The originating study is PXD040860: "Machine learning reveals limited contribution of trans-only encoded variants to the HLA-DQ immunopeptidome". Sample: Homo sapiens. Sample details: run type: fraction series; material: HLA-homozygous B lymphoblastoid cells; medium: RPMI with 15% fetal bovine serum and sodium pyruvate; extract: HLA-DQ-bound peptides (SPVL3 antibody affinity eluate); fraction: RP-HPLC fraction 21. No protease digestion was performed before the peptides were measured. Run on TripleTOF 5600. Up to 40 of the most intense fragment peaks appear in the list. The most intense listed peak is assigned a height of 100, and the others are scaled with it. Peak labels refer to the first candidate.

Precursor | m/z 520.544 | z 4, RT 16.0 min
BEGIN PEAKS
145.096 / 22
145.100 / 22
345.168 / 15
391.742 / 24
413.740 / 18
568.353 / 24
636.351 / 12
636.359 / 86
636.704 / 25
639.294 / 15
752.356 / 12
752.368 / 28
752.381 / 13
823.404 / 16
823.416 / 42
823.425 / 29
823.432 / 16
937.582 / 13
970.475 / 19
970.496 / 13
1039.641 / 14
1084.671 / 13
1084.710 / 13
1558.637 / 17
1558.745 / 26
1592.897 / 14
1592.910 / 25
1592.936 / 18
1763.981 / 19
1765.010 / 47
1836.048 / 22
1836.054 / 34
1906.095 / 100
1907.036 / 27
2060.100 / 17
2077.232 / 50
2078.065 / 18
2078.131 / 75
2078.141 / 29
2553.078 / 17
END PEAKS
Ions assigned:
- y4+, 639.294
- y5+ +I, 752.368
- y6+ +A, 823.404
- y7+ +F, 970.475
- y12+, 1592.910
- y14+ +TA, 1765.010
- y15+ +A, 1836.048
- y16+ +A, 1907.036
- y16+++, 636.359
- a2+, 145.096
Likeliest peptide: TAAATAPRIKKFAIYRWD
Match probability: 90%
Could also be: none in contention
Modified residues: none
Explained intensity: 29%
Species: Homo sapiens
Measured neutral mass: 2078.147 Da